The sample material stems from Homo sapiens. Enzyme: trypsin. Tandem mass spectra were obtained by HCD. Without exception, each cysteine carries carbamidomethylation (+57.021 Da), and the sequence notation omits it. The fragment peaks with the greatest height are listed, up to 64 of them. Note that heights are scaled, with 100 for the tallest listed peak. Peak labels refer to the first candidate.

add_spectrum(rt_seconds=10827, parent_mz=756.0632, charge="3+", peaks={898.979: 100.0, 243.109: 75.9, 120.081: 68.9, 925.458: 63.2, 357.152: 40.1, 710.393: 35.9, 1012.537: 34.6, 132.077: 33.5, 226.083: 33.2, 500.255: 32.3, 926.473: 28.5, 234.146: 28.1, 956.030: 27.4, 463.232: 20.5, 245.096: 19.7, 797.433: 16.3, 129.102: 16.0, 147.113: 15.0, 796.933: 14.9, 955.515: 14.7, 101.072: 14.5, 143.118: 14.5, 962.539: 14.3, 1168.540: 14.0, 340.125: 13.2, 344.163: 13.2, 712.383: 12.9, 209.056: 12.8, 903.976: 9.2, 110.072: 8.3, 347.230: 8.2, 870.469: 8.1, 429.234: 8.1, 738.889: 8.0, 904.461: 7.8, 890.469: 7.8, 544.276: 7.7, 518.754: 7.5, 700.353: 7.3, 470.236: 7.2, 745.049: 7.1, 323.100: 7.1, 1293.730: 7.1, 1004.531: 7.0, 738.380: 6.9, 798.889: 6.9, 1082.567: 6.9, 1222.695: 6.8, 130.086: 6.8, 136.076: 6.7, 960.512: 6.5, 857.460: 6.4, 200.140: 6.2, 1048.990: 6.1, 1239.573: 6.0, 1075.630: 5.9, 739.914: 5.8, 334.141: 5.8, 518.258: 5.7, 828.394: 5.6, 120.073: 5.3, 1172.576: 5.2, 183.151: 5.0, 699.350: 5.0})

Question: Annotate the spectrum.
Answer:
- 147.113: y1
- 234.146: y2
- 347.230: y3
- 962.539: y8
- 1075.630: y9
- 1222.695: y10
- 1293.730: y11
- 739.914: y13(2+)
- 796.933: y14(2+)
- 870.469: y15(2+)
- 898.979: y16(2+)
- 955.515: y17(2+)
- 1012.537: y18(2+)
- 243.109: b2
- 357.152: b3
- 470.236: b4
- 129.102: y1-H2O
- 130.086: y1-NH3
- 890.469: y16-NH3(2+)
- 226.083: b2-NH3
- 340.125: b3-NH3
- 101.072: imm(Q)
- 120.081: imm(F)
- 797.433: y14(2+) iso1

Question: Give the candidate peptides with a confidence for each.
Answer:
1. NQNIGFNNAAFITRNPFLSK (0.99)

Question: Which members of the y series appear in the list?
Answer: y1, y2, y3, y8, y9, y10, y11, y13, y14, y15, y16, y17 and y18.

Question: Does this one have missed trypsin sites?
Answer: n = 1; after R14.

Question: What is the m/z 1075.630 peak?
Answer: The ion at m/z 1075.630 is y9, corresponding to the last 9 residues (ITRNPFLSK), charge 1+.